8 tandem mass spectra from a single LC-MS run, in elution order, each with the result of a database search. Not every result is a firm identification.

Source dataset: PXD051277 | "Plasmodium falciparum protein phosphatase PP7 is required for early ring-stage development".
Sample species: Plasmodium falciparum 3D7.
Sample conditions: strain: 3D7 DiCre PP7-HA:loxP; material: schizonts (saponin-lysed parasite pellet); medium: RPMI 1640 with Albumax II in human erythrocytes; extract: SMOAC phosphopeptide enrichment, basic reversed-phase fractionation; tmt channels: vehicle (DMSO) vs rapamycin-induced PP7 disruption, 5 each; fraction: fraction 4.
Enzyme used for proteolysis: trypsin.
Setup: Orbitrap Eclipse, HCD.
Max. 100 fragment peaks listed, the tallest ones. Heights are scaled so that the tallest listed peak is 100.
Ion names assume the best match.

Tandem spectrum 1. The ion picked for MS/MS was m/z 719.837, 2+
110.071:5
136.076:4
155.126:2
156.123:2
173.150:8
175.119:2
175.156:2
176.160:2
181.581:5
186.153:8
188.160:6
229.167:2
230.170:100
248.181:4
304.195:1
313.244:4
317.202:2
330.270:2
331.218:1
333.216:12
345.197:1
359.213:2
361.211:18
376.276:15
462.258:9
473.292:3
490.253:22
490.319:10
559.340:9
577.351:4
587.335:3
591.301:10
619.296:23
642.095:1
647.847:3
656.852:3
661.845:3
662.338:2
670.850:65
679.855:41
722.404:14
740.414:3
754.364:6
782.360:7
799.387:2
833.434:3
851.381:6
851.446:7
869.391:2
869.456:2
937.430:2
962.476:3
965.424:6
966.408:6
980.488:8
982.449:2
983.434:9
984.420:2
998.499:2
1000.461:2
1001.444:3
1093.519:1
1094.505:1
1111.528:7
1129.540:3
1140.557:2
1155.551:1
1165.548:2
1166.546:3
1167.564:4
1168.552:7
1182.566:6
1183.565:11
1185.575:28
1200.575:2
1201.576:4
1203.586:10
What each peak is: imm Y 136.08 | tag ion 230.17 | a1 333.22 | b1 361.21 | y1 376.28 | a2 462.26 | y2-NH3 473.29 | b2 490.25 | y2 490.32 | y3-H3PO4 559.34 | a3 591.30 | b3 619.30 | parent-H3PO4++ 670.85 | y4-H3PO4 722.40 | a4 754.36 | b4 782.36 | b5-H3PO4 851.38 | y5-H3PO4 851.45 | b6-H3PO4 965.42 | y6-H3PO4 980.49
Peptide: [TMT6plex]-MEEYS[Phospho]NK[TMT6plex]
P(correct): 99%
Measured neutral mass: 1437.659 Da

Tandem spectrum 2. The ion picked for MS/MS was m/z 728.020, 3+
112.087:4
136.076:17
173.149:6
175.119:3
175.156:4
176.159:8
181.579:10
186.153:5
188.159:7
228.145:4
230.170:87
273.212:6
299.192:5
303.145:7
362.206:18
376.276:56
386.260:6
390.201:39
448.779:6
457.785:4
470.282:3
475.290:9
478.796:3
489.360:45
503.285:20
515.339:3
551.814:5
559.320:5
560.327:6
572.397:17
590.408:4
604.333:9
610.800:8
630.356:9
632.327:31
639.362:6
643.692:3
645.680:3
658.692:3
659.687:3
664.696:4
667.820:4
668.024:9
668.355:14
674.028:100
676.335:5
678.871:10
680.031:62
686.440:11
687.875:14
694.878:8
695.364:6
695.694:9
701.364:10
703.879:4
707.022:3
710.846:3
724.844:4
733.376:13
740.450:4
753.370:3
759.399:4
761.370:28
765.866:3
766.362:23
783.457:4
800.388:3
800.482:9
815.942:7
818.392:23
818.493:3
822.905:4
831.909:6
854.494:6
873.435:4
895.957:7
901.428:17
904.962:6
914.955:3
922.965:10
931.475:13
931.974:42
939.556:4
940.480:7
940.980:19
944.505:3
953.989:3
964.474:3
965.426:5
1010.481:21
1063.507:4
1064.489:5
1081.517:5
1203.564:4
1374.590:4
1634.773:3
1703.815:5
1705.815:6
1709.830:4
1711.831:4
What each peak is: imm R-NH3 112.09 | imm Y 136.08 | tag ion 230.17 | a1 362.21 | y1 376.28 | b1 390.20 | a2 475.29 | y6-H3PO4++ 478.80 | y2 489.36 | b2 503.29 | y7-H3PO4++ 560.33 | y3-H3PO4 572.40 | a3 604.33 | b3 632.33 | y4-H3PO4 686.44 | parent-H3PO4+++ 695.36 | parent-H3PO4+++ iso1 695.69 | a4 733.38 | b4 761.37 | b5-H2O 800.39 | y5-H3PO4 800.48 | b5 818.39 | b6-CH4SO 901.43 | b6 965.43 | b7-CH4SO 1064.49
Peptide: [TMT6plex]-C[Carbamidomethyl]LEEGM[Oxidation]YRNNT[Phospho]IK[TMT6plex]
P(correct): 95%
Alternative assignments: [TMT6plex]-C[Carbamidomethyl]LEEGM[Oxidation]Y[Phospho]RNNTIK[TMT6plex] (prob. 5%)
The peaks do not settle the modification site.
Measured neutral mass: 2181.038 Da

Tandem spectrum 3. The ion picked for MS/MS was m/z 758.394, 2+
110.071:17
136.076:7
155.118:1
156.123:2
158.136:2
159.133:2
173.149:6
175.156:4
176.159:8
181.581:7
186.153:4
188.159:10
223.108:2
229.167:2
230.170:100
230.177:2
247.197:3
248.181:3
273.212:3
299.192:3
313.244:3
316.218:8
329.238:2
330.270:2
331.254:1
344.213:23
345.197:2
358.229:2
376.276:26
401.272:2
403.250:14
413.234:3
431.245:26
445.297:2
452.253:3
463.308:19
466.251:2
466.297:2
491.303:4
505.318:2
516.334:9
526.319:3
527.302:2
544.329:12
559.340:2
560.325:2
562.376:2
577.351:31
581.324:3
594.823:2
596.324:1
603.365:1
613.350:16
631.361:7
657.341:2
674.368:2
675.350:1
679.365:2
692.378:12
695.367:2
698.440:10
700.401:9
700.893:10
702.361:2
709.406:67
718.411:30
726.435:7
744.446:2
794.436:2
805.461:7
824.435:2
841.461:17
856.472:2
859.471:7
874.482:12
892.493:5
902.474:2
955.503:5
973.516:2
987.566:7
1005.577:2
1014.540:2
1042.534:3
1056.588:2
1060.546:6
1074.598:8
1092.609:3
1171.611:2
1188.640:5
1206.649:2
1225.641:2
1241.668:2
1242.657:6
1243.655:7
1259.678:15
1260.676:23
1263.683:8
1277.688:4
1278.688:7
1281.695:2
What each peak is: tag ion 230.17 | a1 316.22 | b1 344.21 | y1 376.28 | a2 403.25 | b2-H2O 413.23 | b2 431.25 | y2-H2O 445.30 | y2 463.31 | a3 516.33 | b3-H2O 526.32 | b3-NH3 527.30 | b3 544.33 | y3-H2O 559.34 | y3-NH3 560.33 | y3 577.35 | b4-H3PO4 613.35 | y4-H2O 674.37 | y4-NH3 675.35 | y4 692.38 | parent-H3PO4++ 709.41 | b5-H3PO4 726.44 | y5 805.46 | b6-H3PO4 841.46 | y6-H3PO4 874.48 | b7-H3PO4 955.50 | y7-H3PO4 987.57 | b8-H3PO4 1042.53 | y8-H3PO4 1074.60
Peptide: [TMT6plex]-NSLS[Phospho]IDNSK[TMT6plex]
P(correct): 99%
Measured neutral mass: 1514.773 Da

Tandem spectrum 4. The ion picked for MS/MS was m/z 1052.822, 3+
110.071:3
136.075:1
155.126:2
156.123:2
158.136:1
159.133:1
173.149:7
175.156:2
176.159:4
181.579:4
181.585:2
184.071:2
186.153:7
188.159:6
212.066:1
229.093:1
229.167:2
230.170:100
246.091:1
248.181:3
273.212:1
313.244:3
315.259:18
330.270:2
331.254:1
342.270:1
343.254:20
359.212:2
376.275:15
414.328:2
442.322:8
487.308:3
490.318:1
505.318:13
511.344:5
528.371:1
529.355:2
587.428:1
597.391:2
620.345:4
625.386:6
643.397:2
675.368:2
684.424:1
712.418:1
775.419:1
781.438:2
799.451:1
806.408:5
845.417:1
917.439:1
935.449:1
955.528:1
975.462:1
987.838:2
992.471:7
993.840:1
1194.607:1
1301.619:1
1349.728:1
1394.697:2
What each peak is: tag ion 230.17 | a1 315.26 | b1 343.25 | y1 376.28 | a2 414.33 | b2 442.32 | y2-H2O 487.31 | y2 505.32 | b3-H2O 511.34 | b3 529.36 | y3 620.35 | b4-H2O 625.39 | b4 643.40 | y8++ 675.37 | b5-H3PO4 712.42 | b6-H3PO4 799.45 | y5 806.41 | y6-H2O 917.44 | y6 935.45 | y7 992.47 | y8 1349.73
Peptide: [TMT6plex]-IVSNS[Phospho]SGT[Phospho]NNMNAQK[TMT6plex]GEGEDEK[TMT6plex]
P(correct): 65%
Alternative assignments: [TMT6plex]-IVSNSS[Phospho]GT[Phospho]NNMNAQK[TMT6plex]GEGEDEK[TMT6plex] (prob. 25%); [TMT6plex]-IVSNS[Phospho]S[Phospho]GTNNMNAQK[TMT6plex]GEGEDEK[TMT6plex] (prob. 10%)
The peaks do not settle the modification site.
Measured neutral mass: 3155.444 Da

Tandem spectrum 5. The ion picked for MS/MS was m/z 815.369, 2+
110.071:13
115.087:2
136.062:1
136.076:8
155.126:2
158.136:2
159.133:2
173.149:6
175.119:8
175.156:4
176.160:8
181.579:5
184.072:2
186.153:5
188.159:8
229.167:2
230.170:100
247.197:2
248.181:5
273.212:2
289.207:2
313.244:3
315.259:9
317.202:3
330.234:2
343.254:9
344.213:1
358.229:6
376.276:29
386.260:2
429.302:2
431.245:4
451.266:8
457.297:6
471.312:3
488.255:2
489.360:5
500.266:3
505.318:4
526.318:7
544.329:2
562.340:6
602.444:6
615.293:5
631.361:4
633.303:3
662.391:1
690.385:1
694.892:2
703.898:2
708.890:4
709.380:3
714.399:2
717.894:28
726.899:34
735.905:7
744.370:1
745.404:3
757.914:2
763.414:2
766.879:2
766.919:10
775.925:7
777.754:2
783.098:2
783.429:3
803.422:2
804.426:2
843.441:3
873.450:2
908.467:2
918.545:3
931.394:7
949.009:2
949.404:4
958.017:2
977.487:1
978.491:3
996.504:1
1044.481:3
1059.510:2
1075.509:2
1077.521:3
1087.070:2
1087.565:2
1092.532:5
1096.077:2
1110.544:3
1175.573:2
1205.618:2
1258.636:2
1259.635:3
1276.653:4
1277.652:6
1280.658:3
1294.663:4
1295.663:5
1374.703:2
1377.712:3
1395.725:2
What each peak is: imm Y 136.08 | tag ion 230.17 | a1 315.26 | b1 343.25 | y1 376.28 | a2 429.30 | b2 457.30 | y2 505.32 | b3-H3PO4 526.32 | y3-H2O 544.33 | y3 562.34 | y4-H3PO4 631.36 | y5-H3PO4 745.40 | b5-H3PO4 803.42 | y6-H3PO4 908.47
Peptide: [TMT6plex]-INS[Phospho]YNS[Phospho]GEK[TMT6plex]
P(correct): 98%
Measured neutral mass: 1628.723 Da

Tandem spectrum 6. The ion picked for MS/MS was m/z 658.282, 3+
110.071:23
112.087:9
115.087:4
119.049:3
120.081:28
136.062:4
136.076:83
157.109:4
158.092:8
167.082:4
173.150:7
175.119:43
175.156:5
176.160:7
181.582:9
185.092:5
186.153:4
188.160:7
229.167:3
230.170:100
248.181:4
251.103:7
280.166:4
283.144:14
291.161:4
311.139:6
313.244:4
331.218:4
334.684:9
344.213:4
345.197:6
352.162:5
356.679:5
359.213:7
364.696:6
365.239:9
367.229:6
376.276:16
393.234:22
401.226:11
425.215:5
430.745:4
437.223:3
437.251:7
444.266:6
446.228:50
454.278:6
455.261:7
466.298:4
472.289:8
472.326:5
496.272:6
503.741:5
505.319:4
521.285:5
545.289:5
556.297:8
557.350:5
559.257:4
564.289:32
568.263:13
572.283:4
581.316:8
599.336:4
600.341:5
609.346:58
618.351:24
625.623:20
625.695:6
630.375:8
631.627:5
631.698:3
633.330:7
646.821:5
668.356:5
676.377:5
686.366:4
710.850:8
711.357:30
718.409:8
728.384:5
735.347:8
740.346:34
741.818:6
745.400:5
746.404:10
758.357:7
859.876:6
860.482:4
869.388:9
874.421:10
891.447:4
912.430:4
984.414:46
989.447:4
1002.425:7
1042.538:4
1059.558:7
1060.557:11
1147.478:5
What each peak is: imm R-NH3 112.09 | imm F 120.08 | imm Y 136.08 | y1-H2O 157.11 | y1-NH3 158.09 | y1 175.12 | tag ion 230.17 | internal YS 251.10 | internal YF-CO 283.14 | y4++ 291.16 | internal YF 311.14 | y2 331.22 | y5++ 364.70 | a1 365.24 | b1 393.23 | y3-NH3 401.23 | y6-H2O++ 437.22 | y6++ 446.23 | y7++ 503.74 | b2 556.30 | y8-H2O++ 559.26 | y4-NH3 564.29 | y8++ 568.26 | y4 581.32 | parent-H3PO4+++ 625.62 | y5-NH3 711.36 | y5 728.38 | b4-H3PO4 740.35 | y11-H3PO4++ 741.82 | b5-H3PO4 869.39 | y6-NH3 874.42 | y6 891.45 | b6-H3PO4 984.41 | y7-NH3 989.45 | b7-H3PO4 1147.48
Peptide: [TMT6plex]-YYS[Phospho]DEDYFYSRR
P(correct): 99%
Measured neutral mass: 1971.824 Da

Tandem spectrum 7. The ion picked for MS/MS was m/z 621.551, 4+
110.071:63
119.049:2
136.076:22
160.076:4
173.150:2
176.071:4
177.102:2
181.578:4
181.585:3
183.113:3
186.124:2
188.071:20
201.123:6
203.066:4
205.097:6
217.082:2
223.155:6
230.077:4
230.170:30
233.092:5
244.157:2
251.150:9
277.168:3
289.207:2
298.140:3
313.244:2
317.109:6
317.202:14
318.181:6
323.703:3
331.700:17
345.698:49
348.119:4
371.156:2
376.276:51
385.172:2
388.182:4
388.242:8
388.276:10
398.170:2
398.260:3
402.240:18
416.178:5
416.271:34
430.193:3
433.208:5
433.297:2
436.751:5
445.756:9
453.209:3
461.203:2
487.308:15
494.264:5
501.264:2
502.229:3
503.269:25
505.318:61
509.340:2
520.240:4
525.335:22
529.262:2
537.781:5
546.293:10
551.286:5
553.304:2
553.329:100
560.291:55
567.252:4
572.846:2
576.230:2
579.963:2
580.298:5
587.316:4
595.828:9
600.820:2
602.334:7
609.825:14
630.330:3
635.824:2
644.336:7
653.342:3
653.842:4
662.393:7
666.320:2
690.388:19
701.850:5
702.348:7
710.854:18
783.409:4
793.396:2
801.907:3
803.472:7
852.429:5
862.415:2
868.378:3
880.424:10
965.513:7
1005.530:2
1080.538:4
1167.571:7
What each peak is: imm H 110.07 | imm Y 136.08 | internal LS-H2O 183.11 | internal LS 201.12 | internal SD 203.07 | internal HL-CO 223.16 | internal DN 230.08 | tag ion 230.17 | y2-H2O++ 244.16 | internal HL 251.15 | b3++ 277.17 | a1 289.21 | internal SDN 317.11 | b1 317.20 | b4++ 345.70 | y1 376.28 | a2 388.28 | b2-H2O 398.26 | b5++ 402.24 | internal SDNV 416.18 | b2 416.27 | internal LSDN 430.19 | b6-H2O++ 436.75 | b6++ 445.76 | internal HLSD 453.21 | y2-H2O 487.31 | b7-H2O++ 494.26 | b7++ 503.27 | y2 505.32 | a3 525.34 | b8-H2O++ 551.29 | b3 553.33 | b8++ 560.29 | b9-H2O++ 600.82 | y3-H2O 602.33 | b9++ 609.83 | b10-H2O++ 644.34 | b10++ 653.34 | b10++ iso1 653.84 | a4 662.39 | b4 690.39 | b11-H2O++ 701.85 | b11-NH3++ 702.35 | b11++ 710.85 | y4 783.41 | b13-H3PO4++ 801.91 | b5 803.47 | y5-H3PO4 852.43 | y6-H3PO4 965.51 | b7 1005.53 | y7-H3PO4 1080.54 | y8-H3PO4 1167.57
Peptide: [TMT6plex]-SVHHLSDNVSDLS[Phospho]YDEK[TMT6plex]
P(correct): 98%
Measured neutral mass: 2482.175 Da

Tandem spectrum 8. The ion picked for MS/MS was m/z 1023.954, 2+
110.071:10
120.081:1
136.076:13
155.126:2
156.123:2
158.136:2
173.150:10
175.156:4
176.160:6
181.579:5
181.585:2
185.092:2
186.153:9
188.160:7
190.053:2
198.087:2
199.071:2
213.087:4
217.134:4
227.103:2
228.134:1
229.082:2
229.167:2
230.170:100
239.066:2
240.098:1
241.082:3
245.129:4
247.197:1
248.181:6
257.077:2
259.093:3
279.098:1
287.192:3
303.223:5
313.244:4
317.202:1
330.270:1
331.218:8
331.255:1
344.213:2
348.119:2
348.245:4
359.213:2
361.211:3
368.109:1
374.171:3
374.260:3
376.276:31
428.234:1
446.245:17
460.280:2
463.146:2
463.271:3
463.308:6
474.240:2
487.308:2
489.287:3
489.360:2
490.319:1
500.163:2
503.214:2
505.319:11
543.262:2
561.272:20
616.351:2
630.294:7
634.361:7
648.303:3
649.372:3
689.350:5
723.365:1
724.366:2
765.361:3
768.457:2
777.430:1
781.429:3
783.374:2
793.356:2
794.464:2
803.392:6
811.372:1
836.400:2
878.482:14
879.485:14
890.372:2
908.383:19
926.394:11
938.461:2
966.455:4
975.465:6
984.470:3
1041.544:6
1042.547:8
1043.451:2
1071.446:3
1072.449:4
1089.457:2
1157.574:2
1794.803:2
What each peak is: imm F 120.08 | imm Y 136.08 | tag ion 230.17 | a1 303.22 | b1 331.22 | internal PFE 374.17 | y1 376.28 | b2-H2O 428.23 | b2 446.25 | y2-H2O 487.31 | internal PFEE 503.21 | y2 505.32 | b3-H2O 543.26 | b3 561.27 | y3-H2O 616.35 | b4-H3PO4 630.29 | y3 634.36 | y4 781.43 | b5-H3PO4 793.36 | y5 878.48 | y5 iso1 879.49 | b6-H3PO4 908.38 | y6 1041.54 | y6 iso1 1042.55 | b7-H3PO4 1071.45 | b7-H3PO4 iso1 1072.45
Peptide: [TMT6plex]-TDDS[Phospho]YDYPFEEK[TMT6plex]
P(correct): 75%
Alternative assignments: [TMT6plex]-TDDSYDY[Phospho]PFEEK[TMT6plex] (prob. 20%)
The peaks do not settle the modification site.
Measured neutral mass: 2045.893 Da